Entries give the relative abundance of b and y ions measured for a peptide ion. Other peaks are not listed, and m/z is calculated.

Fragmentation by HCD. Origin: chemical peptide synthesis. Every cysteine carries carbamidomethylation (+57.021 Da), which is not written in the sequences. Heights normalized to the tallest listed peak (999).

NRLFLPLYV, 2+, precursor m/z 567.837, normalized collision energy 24
118.086 : 40 [y1]
281.150 : 396 [y2]
322.698 : 12 [b5++]
371.224 : 261 [b6++]
384.235 : 8 [b3]
427.766 : 123 [b7++]
491.286 : 204 [y4]
509.298 : 246 [b8++]
531.304 : 47 [b4]
604.370 : 28 [y5]
644.388 : 383 [b5]
741.441 : 9 [b6]
854.525 : 999 [b7]
1017.588 : 135 [b8]

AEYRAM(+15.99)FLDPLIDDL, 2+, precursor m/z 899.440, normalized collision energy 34
132.102 : 73 [y1]
201.087 : 62 [b2]
247.129 : 190 [y2]
362.156 : 57 [y3]
443.200 : 48 [b7++]
475.240 : 53 [y4]
499.742 : 25 [b8++]
520.251 : 63 [b4]
557.255 : 183 [b9++]
588.324 : 8 [y5]
591.289 : 62 [b5]
605.782 : 92 [b10++]
662.324 : 32 [b11++]
685.377 : 137 [y6]
738.324 : 102 [b6]
800.404 : 9 [y7]
885.392 : 120 [b7]
998.476 : 185 [b8]
1113.503 : 999 [b9]
1210.556 : 37 [b10]
1323.640 : 295 [b11]
1436.724 : 29 [b12]
1551.751 : 9 [b13]
1666.778 : 10 [b14]

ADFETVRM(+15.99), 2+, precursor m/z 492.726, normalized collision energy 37
166.053 : 217 [y1]
187.071 : 267 [b2]
322.154 : 160 [y2]
334.140 : 70 [b3]
421.223 : 230 [y3]
522.270 : 999 [y4]
651.313 : 579 [y5]
798.381 : 150 [y6]
913.408 : 37 [y7]